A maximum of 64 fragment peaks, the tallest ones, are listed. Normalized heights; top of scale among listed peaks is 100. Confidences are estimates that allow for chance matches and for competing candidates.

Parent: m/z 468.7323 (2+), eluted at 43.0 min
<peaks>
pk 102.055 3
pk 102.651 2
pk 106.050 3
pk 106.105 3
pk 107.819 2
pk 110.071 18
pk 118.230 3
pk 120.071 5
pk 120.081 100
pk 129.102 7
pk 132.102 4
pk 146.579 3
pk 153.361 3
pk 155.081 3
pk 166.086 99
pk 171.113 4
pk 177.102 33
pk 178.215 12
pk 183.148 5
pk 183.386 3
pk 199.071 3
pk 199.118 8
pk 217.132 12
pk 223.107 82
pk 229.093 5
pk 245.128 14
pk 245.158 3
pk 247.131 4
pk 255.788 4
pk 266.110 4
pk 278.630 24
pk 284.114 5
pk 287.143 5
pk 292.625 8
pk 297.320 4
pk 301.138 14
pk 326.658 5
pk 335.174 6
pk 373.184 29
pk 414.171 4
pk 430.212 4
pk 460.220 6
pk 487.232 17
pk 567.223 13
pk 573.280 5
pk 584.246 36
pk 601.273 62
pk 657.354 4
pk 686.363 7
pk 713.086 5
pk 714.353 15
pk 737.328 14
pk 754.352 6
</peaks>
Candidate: PFQNNLGF
Estimated confidence: 99%
Modified residues: none
Error: -0.1 ppm
Bond coverage: 6 of 7
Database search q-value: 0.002
Fragment ions: 166.086 is y1, 223.107 is y2, 245.128 is b2, 373.184 is b3, 487.232 is b4, 601.273 is b5, 714.353 is b6, 584.246 is b5-17, 754.352 is b7-17, 217.132 is a2, 573.280 is a5, 686.363 is a6, 460.220 is prec-17^2, 171.113 is int LG, 229.093 is int NN, 120.081 is imm. F

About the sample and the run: Sample details: run type: standard; material: synthetic tryptic peptide pool. How were the spectra acquired? On Orbitrap Fusion ETD, using HCD. These are synthetic peptides, not a digest.